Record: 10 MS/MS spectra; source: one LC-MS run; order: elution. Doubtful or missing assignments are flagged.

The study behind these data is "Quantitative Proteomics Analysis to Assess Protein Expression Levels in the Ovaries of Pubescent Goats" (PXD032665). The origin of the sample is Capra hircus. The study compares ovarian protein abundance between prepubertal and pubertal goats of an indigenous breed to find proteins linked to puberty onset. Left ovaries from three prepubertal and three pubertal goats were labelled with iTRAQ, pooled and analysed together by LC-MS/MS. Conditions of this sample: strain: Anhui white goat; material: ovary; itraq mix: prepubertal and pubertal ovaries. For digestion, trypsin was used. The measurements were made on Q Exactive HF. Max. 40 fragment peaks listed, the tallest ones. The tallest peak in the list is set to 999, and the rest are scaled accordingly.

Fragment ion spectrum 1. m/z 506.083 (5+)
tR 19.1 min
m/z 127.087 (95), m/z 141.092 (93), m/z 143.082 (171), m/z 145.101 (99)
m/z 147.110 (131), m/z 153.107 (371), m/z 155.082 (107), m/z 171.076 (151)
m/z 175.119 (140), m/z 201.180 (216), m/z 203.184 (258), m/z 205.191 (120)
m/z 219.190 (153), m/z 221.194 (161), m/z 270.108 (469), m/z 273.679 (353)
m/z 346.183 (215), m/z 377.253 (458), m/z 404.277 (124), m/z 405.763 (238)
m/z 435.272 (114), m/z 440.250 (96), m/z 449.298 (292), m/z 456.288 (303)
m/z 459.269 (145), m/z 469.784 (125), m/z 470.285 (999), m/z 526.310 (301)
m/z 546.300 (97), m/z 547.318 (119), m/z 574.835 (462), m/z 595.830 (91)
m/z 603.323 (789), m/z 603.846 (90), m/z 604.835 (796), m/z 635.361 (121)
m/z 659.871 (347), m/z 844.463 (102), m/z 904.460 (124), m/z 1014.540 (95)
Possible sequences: no reliable match

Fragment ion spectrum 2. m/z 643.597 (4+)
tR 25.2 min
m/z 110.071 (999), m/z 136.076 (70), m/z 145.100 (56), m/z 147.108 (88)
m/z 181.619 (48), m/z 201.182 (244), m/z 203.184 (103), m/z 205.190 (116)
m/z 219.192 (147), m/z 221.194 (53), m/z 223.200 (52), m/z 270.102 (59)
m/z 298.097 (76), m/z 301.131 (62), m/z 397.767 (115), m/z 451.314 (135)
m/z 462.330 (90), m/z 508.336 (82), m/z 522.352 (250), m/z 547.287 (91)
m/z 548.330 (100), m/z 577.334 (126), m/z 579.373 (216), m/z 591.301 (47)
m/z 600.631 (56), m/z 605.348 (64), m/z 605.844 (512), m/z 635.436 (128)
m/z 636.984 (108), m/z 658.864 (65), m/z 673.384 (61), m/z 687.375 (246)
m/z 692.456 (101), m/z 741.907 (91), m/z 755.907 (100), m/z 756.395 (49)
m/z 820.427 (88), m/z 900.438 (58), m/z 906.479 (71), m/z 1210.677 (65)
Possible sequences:
1. (itraq8)-K(itraq8)SVD(cam)DYHEC(cam)HLAK(itraq8) | 65%
Peak annotations:
m/z 110.071 (999) <imm. H>, m/z 136.076 (70) <imm. Y>, m/z 145.100 (56) <n/a>, m/z 147.108 (88) <n/a>
m/z 181.619 (48) <n/a>, m/z 201.182 (244) <n/a>, m/z 203.184 (103) <n/a>, m/z 205.190 (116) <n/a>
m/z 219.192 (147) <n/a>, m/z 221.194 (53) <n/a>, m/z 223.200 (52) <n/a>, m/z 270.102 (59) <int. C(cam)H-28>
m/z 298.097 (76) <int. C(cam)H>, m/z 301.131 (62) <n/a>, m/z 397.767 (115) <n/a>, m/z 451.314 (135) <y1>
m/z 462.330 (90) <n/a>, m/z 508.336 (82) <n/a>, m/z 522.352 (250) <y2>, m/z 547.287 (91) <b8^3>
m/z 548.330 (100) <b4^2>, m/z 577.334 (126) <n/a>, m/z 579.373 (216) <n/a>, m/z 591.301 (47) <y7-17^2>
m/z 600.631 (56) <b9^3>, m/z 605.348 (64) <n/a>, m/z 605.844 (512) <b5^2>, m/z 635.436 (128) <y3>
m/z 636.984 (108) <n/a>, m/z 658.864 (65) <n/a>, m/z 673.384 (61) <n/a>, m/z 687.375 (246) <b6^2>
m/z 692.456 (101) <n/a>, m/z 741.907 (91) <n/a>, m/z 755.907 (100) <b7^2>, m/z 756.395 (49) <n/a>
m/z 820.427 (88) <b8^2>, m/z 900.438 (58) <b9^2>, m/z 906.479 (71) <n/a>, m/z 1210.677 (65) <b5>

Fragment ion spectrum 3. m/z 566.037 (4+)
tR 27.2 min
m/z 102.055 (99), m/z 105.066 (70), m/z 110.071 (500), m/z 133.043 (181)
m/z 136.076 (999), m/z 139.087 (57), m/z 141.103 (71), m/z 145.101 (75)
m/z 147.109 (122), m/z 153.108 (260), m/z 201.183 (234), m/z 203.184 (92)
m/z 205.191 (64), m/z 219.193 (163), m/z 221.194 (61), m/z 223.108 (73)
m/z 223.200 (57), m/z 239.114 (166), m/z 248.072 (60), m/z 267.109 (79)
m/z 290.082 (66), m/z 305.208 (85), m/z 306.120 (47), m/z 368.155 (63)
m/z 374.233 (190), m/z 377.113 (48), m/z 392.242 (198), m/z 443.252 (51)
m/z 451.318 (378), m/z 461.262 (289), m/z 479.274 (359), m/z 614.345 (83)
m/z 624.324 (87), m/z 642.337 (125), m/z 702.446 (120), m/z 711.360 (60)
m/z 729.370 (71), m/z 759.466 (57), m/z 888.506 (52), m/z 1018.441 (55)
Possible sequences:
1. (itraq8)-SSYSC(cam)EVTHEGST(-h2o)VK(itraq8) | 20%
2. (itraq8)-SSYSC(cam)EVTHEGS(-h2o)TVK(itraq8) | 15%
Same sequence; the site is what is uncertain.
Peak annotations (top candidate):
m/z 102.055 (99) <imm. E>, m/z 105.066 (70) <n/a>, m/z 110.071 (500) <imm. H>, m/z 133.043 (181) <imm. C(cam)>
m/z 136.076 (999) <imm. Y>, m/z 139.087 (57) <n/a>, m/z 141.103 (71) <n/a>, m/z 145.101 (75) <n/a>
m/z 147.109 (122) <n/a>, m/z 153.108 (260) <n/a>, m/z 201.183 (234) <n/a>, m/z 203.184 (92) <n/a>
m/z 205.191 (64) <n/a>, m/z 219.193 (163) <n/a>, m/z 221.194 (61) <n/a>, m/z 223.108 (73) <n/a>
m/z 223.200 (57) <n/a>, m/z 239.114 (166) <int. TH>, m/z 248.072 (60) <n/a>, m/z 267.109 (79) <int. HE>
m/z 290.082 (66) <int. C(cam)E>, m/z 305.208 (85) <n/a>, m/z 306.120 (47) <n/a>, m/z 368.155 (63) <int. THE>
m/z 374.233 (190) <n/a>, m/z 377.113 (48) <int. SC(cam)E>, m/z 392.242 (198) <b1>, m/z 443.252 (51) <n/a>
m/z 451.318 (378) <y1>, m/z 461.262 (289) <b2-18>, m/z 479.274 (359) <b2>, m/z 614.345 (83) <a3>
m/z 624.324 (87) <b3-18>, m/z 642.337 (125) <b3>, m/z 702.446 (120) <y4-18>, m/z 711.360 (60) <b4-18>
m/z 729.370 (71) <b4>, m/z 759.466 (57) <y5-18>, m/z 888.506 (52) <y6-18>, m/z 1018.441 (55) <b6>

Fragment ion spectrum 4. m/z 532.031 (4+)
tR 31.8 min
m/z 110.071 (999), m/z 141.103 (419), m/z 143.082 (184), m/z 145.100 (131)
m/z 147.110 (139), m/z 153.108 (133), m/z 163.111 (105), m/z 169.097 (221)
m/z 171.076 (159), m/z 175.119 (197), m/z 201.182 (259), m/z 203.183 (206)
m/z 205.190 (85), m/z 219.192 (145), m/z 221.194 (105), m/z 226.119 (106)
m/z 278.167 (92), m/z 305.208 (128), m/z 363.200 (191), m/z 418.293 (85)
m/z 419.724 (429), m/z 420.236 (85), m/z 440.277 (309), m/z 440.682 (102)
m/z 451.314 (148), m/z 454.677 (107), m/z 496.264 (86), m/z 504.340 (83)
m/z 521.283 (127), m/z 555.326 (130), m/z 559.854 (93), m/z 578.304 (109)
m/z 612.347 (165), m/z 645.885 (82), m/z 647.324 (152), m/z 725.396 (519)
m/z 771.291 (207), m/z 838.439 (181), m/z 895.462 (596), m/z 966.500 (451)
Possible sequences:
1. (itraq8)-RGSTGEIGPAGP(ox)P(ox)GPP(ox)GLR | 35%
Peak annotations:
m/z 110.071 (999) <n/a>, m/z 141.103 (419) <n/a>, m/z 143.082 (184) <n/a>, m/z 145.100 (131) <n/a>
m/z 147.110 (139) <n/a>, m/z 153.108 (133) <n/a>, m/z 163.111 (105) <n/a>, m/z 169.097 (221) <n/a>
m/z 171.076 (159) <n/a>, m/z 175.119 (197) <y1>, m/z 201.182 (259) <n/a>, m/z 203.183 (206) <n/a>
m/z 205.190 (85) <n/a>, m/z 219.192 (145) <n/a>, m/z 221.194 (105) <n/a>, m/z 226.119 (106) <int. GPA>
m/z 278.167 (92) <y5^2>, m/z 305.208 (128) <n/a>, m/z 363.200 (191) <y7^2>, m/z 418.293 (85) <n/a>
m/z 419.724 (429) <y8^2>, m/z 420.236 (85) <n/a>, m/z 440.277 (309) <n/a>, m/z 440.682 (102) <n/a>
m/z 451.314 (148) <n/a>, m/z 454.677 (107) <n/a>, m/z 496.264 (86) <n/a>, m/z 504.340 (83) <n/a>
m/z 521.283 (127) <n/a>, m/z 555.326 (130) <y5>, m/z 559.854 (93) <n/a>, m/z 578.304 (109) <n/a>
m/z 612.347 (165) <y6>, m/z 645.885 (82) <n/a>, m/z 647.324 (152) <n/a>, m/z 725.396 (519) <y7>
m/z 771.291 (207) <n/a>, m/z 838.439 (181) <y8>, m/z 895.462 (596) <y9>, m/z 966.500 (451) <y10>

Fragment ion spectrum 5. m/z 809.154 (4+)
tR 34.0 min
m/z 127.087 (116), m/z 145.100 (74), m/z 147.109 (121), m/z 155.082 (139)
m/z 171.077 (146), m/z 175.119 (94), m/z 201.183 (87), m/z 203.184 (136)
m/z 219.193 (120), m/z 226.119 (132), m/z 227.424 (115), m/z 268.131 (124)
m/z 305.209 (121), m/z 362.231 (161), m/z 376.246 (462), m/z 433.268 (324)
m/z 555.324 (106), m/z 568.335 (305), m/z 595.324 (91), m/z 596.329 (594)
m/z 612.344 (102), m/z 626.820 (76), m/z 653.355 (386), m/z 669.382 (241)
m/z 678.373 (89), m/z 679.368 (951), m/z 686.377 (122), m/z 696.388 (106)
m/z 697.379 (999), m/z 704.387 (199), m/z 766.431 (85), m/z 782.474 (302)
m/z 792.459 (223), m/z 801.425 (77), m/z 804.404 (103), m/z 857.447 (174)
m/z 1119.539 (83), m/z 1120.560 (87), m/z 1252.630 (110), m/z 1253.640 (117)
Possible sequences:
1. (itraq8)-GPTGSP(ox)GTSGP(ox)P(ox)GLAGPPGSP(ox)GPQGSTGPP(ox)GIR | 20%
2. (itraq8)-GPTGSP(ox)GTSGPP(ox)GLAGPP(ox)GSP(ox)GPQGSTGP(ox)PGIR | 15%
Same sequence; the site is what is uncertain.
Peak annotations (top candidate):
m/z 127.087 (116) <n/a>, m/z 145.100 (74) <n/a>, m/z 147.109 (121) <n/a>, m/z 155.082 (139) <n/a>
m/z 171.077 (146) <n/a>, m/z 175.119 (94) <y1>, m/z 201.183 (87) <n/a>, m/z 203.184 (136) <n/a>
m/z 219.193 (120) <n/a>, m/z 226.119 (132) <n/a>, m/z 227.424 (115) <n/a>, m/z 268.131 (124) <n/a>
m/z 305.209 (121) <n/a>, m/z 362.231 (161) <b1>, m/z 376.246 (462) <n/a>, m/z 433.268 (324) <n/a>
m/z 555.324 (106) <y5>, m/z 568.335 (305) <n/a>, m/z 595.324 (91) <y6-17>, m/z 596.329 (594) <n/a>
m/z 612.344 (102) <y6>, m/z 626.820 (76) <y13^2>, m/z 653.355 (386) <n/a>, m/z 669.382 (241) <n/a>
m/z 678.373 (89) <n/a>, m/z 679.368 (951) <n/a>, m/z 686.377 (122) <b5-18>, m/z 696.388 (106) <n/a>
m/z 697.379 (999) <n/a>, m/z 704.387 (199) <b5>, m/z 766.431 (85) <n/a>, m/z 782.474 (302) <n/a>
m/z 792.459 (223) <n/a>, m/z 801.425 (77) <n/a>, m/z 804.404 (103) <n/a>, m/z 857.447 (174) <y9>
m/z 1119.539 (83) <b10>, m/z 1120.560 (87) <n/a>, m/z 1252.630 (110) <y13>, m/z 1253.640 (117) <y13 13C>

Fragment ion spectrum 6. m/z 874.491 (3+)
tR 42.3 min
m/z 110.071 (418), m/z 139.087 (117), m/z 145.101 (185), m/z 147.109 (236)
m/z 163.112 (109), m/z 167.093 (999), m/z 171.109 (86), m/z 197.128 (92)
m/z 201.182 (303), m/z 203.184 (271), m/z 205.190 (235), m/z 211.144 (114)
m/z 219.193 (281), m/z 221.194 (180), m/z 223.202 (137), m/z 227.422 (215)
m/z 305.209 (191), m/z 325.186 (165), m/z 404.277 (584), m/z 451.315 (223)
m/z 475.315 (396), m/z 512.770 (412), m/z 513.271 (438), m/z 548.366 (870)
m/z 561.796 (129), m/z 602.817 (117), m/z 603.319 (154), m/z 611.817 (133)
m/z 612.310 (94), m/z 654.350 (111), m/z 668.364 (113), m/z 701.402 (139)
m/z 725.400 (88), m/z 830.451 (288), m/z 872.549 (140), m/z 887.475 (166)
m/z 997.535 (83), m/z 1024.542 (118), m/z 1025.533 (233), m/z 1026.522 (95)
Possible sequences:
1. (itraq8)-VAPEEH(cam)PTLLTEAPLNPK(itraq8) | 45%
2. (itraq8)-VAPEE(cam)HPTLLTEAPLNPK(itraq8) | 30%
Same sequence; the site is what is uncertain.
Peak annotations (top candidate):
m/z 110.071 (418) <imm. H>, m/z 139.087 (117) <n/a>, m/z 145.101 (185) <n/a>, m/z 147.109 (236) <n/a>
m/z 163.112 (109) <n/a>, m/z 167.093 (999) <n/a>, m/z 171.109 (86) <n/a>, m/z 197.128 (92) <n/a>
m/z 201.182 (303) <n/a>, m/z 203.184 (271) <n/a>, m/z 205.190 (235) <n/a>, m/z 211.144 (114) <int. PL>
m/z 219.193 (281) <n/a>, m/z 221.194 (180) <n/a>, m/z 223.202 (137) <n/a>, m/z 227.422 (215) <n/a>
m/z 305.209 (191) <whole tag>, m/z 325.186 (165) <int. PLN>, m/z 404.277 (584) <b1>, m/z 451.315 (223) <y1>
m/z 475.315 (396) <b2>, m/z 512.770 (412) <b6^2>, m/z 513.271 (438) <b6^2 13C>, m/z 548.366 (870) <y2>
m/z 561.796 (129) <n/a>, m/z 602.817 (117) <b8-18^2>, m/z 603.319 (154) <b8-18^2 13C>, m/z 611.817 (133) <b8^2>
m/z 612.310 (94) <n/a>, m/z 654.350 (111) <n/a>, m/z 668.364 (113) <b9^2>, m/z 701.402 (139) <b4>
m/z 725.400 (88) <n/a>, m/z 830.451 (288) <b5>, m/z 872.549 (140) <y5>, m/z 887.475 (166) <n/a>
m/z 997.535 (83) <n/a>, m/z 1024.542 (118) <b6>, m/z 1025.533 (233) <n/a>, m/z 1026.522 (95) <n/a>

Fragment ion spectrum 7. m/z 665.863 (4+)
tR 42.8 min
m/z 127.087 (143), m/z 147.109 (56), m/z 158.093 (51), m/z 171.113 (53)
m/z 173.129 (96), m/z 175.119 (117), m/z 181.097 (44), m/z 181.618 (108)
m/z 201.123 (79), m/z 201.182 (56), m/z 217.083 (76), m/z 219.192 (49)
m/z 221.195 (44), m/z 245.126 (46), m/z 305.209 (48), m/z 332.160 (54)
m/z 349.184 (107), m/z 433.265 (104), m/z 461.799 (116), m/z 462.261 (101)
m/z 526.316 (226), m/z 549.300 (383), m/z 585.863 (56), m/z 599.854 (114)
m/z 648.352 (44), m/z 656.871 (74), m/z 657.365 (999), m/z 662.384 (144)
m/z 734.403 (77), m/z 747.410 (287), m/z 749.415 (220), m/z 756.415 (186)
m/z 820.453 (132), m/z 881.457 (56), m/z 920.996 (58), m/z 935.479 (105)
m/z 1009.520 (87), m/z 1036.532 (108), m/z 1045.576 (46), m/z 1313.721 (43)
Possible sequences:
1. (itraq8)-QK(itraq8)E(cam)FDPTITDASLSLSSR | 70%
Peak annotations:
m/z 127.087 (143) <n/a>, m/z 147.109 (56) <n/a>, m/z 158.093 (51) <y1-17>, m/z 171.113 (53) <n/a>
m/z 173.129 (96) <int. SL-28>, m/z 175.119 (117) <y1>, m/z 181.097 (44) <n/a>, m/z 181.618 (108) <n/a>
m/z 201.123 (79) <int. SL>, m/z 201.182 (56) <n/a>, m/z 217.083 (76) <int. TD>, m/z 219.192 (49) <n/a>
m/z 221.195 (44) <n/a>, m/z 245.126 (46) <y2-17>, m/z 305.209 (48) <n/a>, m/z 332.160 (54) <y3-17>
m/z 349.184 (107) <y3>, m/z 433.265 (104) <b1>, m/z 461.799 (116) <n/a>, m/z 462.261 (101) <y4>
m/z 526.316 (226) <b3^2>, m/z 549.300 (383) <y5>, m/z 585.863 (56) <n/a>, m/z 599.854 (114) <b4^2>
m/z 648.352 (44) <b5-18^2>, m/z 656.871 (74) <n/a>, m/z 657.365 (999) <b5^2>, m/z 662.384 (144) <y6>
m/z 734.403 (77) <n/a>, m/z 747.410 (287) <b7-18^2>, m/z 749.415 (220) <y7>, m/z 756.415 (186) <b7^2>
m/z 820.453 (132) <y8>, m/z 881.457 (56) <n/a>, m/z 920.996 (58) <b10^2>, m/z 935.479 (105) <y9>
m/z 1009.520 (87) <n/a>, m/z 1036.532 (108) <y10>, m/z 1045.576 (46) <n/a>, m/z 1313.721 (43) <b5>

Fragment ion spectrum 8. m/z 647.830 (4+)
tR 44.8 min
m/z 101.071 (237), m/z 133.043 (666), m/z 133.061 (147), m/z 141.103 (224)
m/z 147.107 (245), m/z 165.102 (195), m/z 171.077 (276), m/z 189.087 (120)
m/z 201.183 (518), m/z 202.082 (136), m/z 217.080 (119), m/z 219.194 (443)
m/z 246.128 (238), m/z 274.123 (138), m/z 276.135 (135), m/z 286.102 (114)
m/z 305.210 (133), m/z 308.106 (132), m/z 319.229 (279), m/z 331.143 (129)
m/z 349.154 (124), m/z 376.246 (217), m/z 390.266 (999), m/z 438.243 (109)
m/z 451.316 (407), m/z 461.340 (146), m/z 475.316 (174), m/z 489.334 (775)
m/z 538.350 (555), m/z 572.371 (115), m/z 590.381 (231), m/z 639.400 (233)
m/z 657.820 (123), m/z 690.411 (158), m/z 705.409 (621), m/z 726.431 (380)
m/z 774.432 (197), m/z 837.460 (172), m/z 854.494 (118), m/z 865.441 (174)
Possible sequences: unknown

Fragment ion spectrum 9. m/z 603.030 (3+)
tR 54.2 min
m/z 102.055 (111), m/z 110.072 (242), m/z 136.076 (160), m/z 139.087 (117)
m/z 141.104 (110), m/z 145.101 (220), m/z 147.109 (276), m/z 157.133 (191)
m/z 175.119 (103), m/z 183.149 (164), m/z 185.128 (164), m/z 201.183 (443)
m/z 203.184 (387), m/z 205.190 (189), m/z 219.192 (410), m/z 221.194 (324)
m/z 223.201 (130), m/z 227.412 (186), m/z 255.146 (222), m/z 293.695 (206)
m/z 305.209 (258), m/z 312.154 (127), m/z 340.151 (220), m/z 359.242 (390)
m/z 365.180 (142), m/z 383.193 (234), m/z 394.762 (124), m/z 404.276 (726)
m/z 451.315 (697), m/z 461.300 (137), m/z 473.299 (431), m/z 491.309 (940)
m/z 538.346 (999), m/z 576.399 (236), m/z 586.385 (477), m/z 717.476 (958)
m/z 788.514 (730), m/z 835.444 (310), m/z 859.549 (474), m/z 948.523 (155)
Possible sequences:
1. (itraq8)-VSILAAID(-h2o)EASK(itraq8) | 60%
2. (itraq8)-VSILAAIDE(-h2o)ASK(itraq8) | 30%
Same sequence; the site is what is uncertain.
Peak annotations (top candidate):
m/z 102.055 (111) <imm. E>, m/z 110.072 (242) <n/a>, m/z 136.076 (160) <n/a>, m/z 139.087 (117) <n/a>
m/z 141.104 (110) <n/a>, m/z 145.101 (220) <n/a>, m/z 147.109 (276) <n/a>, m/z 157.133 (191) <int. LA-28>
m/z 175.119 (103) <n/a>, m/z 183.149 (164) <n/a>, m/z 185.128 (164) <int. LA>, m/z 201.183 (443) <n/a>
m/z 203.184 (387) <n/a>, m/z 205.190 (189) <n/a>, m/z 219.192 (410) <n/a>, m/z 221.194 (324) <n/a>
m/z 223.201 (130) <n/a>, m/z 227.412 (186) <n/a>, m/z 255.146 (222) <n/a>, m/z 293.695 (206) <n/a>
m/z 305.209 (258) <whole tag>, m/z 312.154 (127) <n/a>, m/z 340.151 (220) <int. ID(-h2o)E>, m/z 359.242 (390) <n/a>
m/z 365.180 (142) <n/a>, m/z 383.193 (234) <n/a>, m/z 394.762 (124) <n/a>, m/z 404.276 (726) <b1>
m/z 451.315 (697) <y1>, m/z 461.300 (137) <n/a>, m/z 473.299 (431) <b2-18>, m/z 491.309 (940) <b2>
m/z 538.346 (999) <y2>, m/z 576.399 (236) <a3>, m/z 586.385 (477) <b3-18>, m/z 717.476 (958) <b4>
m/z 788.514 (730) <b5>, m/z 835.444 (310) <y5>, m/z 859.549 (474) <b6>, m/z 948.523 (155) <y6>

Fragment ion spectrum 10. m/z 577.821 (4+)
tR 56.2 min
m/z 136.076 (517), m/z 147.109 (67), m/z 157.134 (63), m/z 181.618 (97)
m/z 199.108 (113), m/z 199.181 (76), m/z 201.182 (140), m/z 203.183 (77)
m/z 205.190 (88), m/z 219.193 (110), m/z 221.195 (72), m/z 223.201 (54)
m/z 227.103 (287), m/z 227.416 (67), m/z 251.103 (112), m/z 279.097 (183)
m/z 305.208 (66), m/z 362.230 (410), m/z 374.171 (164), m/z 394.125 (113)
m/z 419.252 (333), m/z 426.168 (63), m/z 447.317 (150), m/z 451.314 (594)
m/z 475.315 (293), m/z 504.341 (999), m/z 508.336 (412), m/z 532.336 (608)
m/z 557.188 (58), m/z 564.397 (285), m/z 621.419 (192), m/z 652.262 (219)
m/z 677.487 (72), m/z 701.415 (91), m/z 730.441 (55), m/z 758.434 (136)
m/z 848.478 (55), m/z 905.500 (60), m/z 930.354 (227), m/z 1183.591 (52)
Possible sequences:
1. (itraq8)-GIPE(cam)FYDYDVALIK(itraq8) | 50%
2. (itraq8)-GIPEFYD(cam)YDVALIK(itraq8) | 15%
Same sequence; the site is what is uncertain.
Peak annotations (top candidate):
m/z 136.076 (517) <imm. Y>, m/z 147.109 (67) <n/a>, m/z 157.134 (63) <n/a>, m/z 181.618 (97) <n/a>
m/z 199.108 (113) <n/a>, m/z 199.181 (76) <n/a>, m/z 201.182 (140) <n/a>, m/z 203.183 (77) <n/a>
m/z 205.190 (88) <n/a>, m/z 219.193 (110) <n/a>, m/z 221.195 (72) <n/a>, m/z 223.201 (54) <n/a>
m/z 227.103 (287) <n/a>, m/z 227.416 (67) <n/a>, m/z 251.103 (112) <n/a>, m/z 279.097 (183) <n/a>
m/z 305.208 (66) <whole tag>, m/z 362.230 (410) <b1>, m/z 374.171 (164) <n/a>, m/z 394.125 (113) <int. DYD>
m/z 419.252 (333) <n/a>, m/z 426.168 (63) <n/a>, m/z 447.317 (150) <a2>, m/z 451.314 (594) <y1>
m/z 475.315 (293) <b2>, m/z 504.341 (999) <n/a>, m/z 508.336 (412) <n/a>, m/z 532.336 (608) <n/a>
m/z 557.188 (58) <int. YDYD>, m/z 564.397 (285) <y2>, m/z 621.419 (192) <n/a>, m/z 652.262 (219) <n/a>
m/z 677.487 (72) <y3>, m/z 701.415 (91) <n/a>, m/z 730.441 (55) <a4>, m/z 758.434 (136) <b4>
m/z 848.478 (55) <n/a>, m/z 905.500 (60) <b5>, m/z 930.354 (227) <n/a>, m/z 1183.591 (52) <b7>